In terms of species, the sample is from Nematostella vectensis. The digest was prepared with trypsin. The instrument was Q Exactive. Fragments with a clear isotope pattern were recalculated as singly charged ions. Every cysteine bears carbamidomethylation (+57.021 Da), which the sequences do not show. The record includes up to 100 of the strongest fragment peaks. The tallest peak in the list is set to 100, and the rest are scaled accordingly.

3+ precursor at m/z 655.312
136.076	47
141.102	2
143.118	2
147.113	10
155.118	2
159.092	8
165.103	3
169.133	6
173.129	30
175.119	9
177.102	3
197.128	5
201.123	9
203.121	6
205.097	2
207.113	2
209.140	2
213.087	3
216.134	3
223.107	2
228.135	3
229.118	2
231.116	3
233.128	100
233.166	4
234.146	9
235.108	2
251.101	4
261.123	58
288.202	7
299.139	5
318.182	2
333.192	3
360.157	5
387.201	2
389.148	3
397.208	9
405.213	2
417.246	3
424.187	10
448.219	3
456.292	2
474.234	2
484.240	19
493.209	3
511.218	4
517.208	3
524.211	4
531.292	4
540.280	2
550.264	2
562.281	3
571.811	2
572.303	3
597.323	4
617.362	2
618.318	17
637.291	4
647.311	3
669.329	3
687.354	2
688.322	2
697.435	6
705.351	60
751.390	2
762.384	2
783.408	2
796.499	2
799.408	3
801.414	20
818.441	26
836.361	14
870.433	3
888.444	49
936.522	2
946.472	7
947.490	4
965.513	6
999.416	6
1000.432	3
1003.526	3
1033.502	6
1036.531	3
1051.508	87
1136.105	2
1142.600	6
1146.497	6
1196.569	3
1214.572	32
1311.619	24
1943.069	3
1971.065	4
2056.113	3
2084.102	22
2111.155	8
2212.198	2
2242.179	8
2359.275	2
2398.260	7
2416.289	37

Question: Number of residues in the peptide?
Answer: Its length is 16 residues.

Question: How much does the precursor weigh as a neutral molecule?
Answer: The value is 1962.914 Da, the product of (m/z − 1.00728) and 3.

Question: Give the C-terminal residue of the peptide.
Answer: Arginine, written R.

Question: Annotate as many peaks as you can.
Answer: y1 (175.119), y2 (288.202), y3 (417.246), y4 (531.292), y5 (618.318), y6 (705.351), y7 (818.441), y8 (965.513), b4 (448.219), b7 (836.361), b8 (999.416), b9 (1146.497), y6-H2O (687.354), y6-NH3 (688.322), y7-NH3 (801.414), y8-H2O (947.490), internal CLD (389.148), internal QCLD (517.208), Imm-Y (136.076)

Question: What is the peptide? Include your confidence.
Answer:
- YGVQCLDYFLSSNELR (99%)

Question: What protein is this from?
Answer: Granulins domain-containing protein (NEMVEDRAFT_v1g214367, A7SM19), residues 278 to 293.